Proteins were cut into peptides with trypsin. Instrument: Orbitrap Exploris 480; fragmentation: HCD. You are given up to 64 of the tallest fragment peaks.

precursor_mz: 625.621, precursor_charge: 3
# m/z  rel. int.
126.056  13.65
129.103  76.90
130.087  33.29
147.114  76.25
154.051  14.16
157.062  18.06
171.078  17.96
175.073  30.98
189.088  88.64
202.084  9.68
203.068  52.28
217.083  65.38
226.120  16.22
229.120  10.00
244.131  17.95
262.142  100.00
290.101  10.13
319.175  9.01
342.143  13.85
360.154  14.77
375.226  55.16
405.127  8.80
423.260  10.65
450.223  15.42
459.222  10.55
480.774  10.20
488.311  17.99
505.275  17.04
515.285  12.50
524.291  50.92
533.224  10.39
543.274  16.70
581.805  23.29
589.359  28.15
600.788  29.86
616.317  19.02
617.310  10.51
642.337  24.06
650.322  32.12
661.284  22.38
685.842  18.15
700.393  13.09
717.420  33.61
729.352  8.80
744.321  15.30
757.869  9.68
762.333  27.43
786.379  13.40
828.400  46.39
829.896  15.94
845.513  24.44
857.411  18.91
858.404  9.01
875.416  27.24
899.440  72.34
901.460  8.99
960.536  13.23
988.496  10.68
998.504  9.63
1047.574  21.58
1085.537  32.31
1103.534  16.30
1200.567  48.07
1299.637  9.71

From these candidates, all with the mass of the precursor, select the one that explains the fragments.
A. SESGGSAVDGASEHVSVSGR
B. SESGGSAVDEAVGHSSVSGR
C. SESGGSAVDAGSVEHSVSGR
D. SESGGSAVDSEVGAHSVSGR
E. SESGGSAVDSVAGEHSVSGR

Final answer: E, SESGGSAVDSVAGEHSVSGR. Ion matches (b and y): 14 for A, 14 for B, 15 for C, 16 for D and 19 for E.

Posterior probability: 99%
Fragment matches: a2 (189.088), y9 (899.440), b2 (217.083), y12 (1200.567), y8 (828.400), y11 (1085.537), y13(2+) (650.322), y12(2+) (600.788), y6 (642.337), y14(2+) (685.842), VSG internal (244.131), y5 (505.275), y11(2+) (543.274), VSG-18 internal (226.120), y18(2+) (829.896), y9(2+) (450.223), y17(2+) (786.379), y13 (1299.637), SGG internal (202.084), y16(2+) (757.869), y10 (998.504), y3 (319.175), y15(2+) (729.352)